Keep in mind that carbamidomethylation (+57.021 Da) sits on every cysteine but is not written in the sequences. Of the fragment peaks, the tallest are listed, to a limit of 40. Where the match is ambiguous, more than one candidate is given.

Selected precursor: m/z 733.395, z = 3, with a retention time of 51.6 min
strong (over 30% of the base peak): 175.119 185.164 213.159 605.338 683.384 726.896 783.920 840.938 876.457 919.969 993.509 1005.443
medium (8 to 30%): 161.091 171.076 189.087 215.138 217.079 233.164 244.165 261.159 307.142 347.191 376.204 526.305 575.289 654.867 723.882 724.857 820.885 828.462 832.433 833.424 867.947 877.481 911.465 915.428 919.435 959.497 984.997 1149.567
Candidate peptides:
1) LVFSANNSGVGTPSTPRPGALR (prob. 99%)
PTMs: none
Theoretical neutral mass: 2197.1604 Da
Share of listed intensity explained: 70%
Cleavages seen: 11 of 21
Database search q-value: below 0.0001
Neutral mass: 2197.163 Da
Residues the ladder does not order: L1-V2, G11-T12, P13-L21
Peak annotations: 993.509: y20^2, 919.969: y19^2, 840.938: y17^2, 185.164: a2, 726.896: y15^2, 683.384: y14^2, 605.338: y12^2, 213.159: b2, 876.457: y18^2, 783.920: y16^2, 175.119: y1, 189.087: internal-ST, 526.305: y10^2, 161.091: internal-ST-28, 984.997: y20-17^2, 911.465: b19-18^2, 832.433: y17-17^2, 654.867: y13^2, 171.076: internal-ST-18, 867.947: y18-17^2, 833.424: b8

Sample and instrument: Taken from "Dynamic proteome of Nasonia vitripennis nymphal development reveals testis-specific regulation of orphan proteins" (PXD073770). The sample was obtained from Nasonia vitripennis. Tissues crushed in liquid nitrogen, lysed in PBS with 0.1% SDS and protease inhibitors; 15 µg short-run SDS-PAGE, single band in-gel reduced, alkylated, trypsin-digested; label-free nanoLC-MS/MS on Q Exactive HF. Proteins were proteolysed with trypsin. Instrument for these spectra: Q Exactive HF.